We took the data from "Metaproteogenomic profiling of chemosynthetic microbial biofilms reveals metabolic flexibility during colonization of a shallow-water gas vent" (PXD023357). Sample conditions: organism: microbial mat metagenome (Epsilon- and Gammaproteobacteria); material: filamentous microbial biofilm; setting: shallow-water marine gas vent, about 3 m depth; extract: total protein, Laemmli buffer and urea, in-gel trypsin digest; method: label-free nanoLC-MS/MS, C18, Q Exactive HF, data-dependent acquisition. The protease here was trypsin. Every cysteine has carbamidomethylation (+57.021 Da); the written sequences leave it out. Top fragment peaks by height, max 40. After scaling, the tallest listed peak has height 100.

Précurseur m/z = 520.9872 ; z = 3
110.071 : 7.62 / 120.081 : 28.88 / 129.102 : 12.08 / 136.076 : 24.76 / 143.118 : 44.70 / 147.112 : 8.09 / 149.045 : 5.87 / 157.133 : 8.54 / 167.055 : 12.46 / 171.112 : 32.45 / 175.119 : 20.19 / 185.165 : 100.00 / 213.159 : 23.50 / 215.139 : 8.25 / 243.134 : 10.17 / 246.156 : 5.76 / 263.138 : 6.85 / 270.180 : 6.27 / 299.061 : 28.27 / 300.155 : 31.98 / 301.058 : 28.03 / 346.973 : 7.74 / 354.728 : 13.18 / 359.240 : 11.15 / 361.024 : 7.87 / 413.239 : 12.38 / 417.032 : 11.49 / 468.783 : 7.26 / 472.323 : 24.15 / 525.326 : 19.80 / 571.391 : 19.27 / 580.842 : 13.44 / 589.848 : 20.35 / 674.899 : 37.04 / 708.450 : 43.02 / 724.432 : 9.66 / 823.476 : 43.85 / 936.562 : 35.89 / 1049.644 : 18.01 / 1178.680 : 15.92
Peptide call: LVGIELLDHVILAR
Assignment confidence: 0.99
Mods: none
Elemental formula: C72H125N19O19
Calculated monoisotopic mass: 1559.9399 Da
Cleavages seen: 13 of 13
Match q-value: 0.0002
Measured neutral mass: 1559.940 Da
Fragment assignments: imm. H = 110.071, int GI-28 = 143.118, int GI = 171.112, y(1) = 175.119, a(2) = 185.165, b(2) = 213.159, int IE-28 = 215.139, int IE = 243.134, y(2) = 246.156, b(3) = 270.180, int GIE = 300.155, y(6)^2 = 354.728, y(3) = 359.240, int GIEL = 413.239, y(8)^2 = 468.783, y(4) = 472.323, y(9)^2 = 525.326, y(5) = 571.391, y(10)-18^2 = 580.842, y(10)^2 = 589.848, y(12)^2 = 674.899, y(6) = 708.450, y(13)^2 = 724.432, y(7) = 823.476, y(8) = 936.562, y(9) = 1049.644, y(10) = 1178.680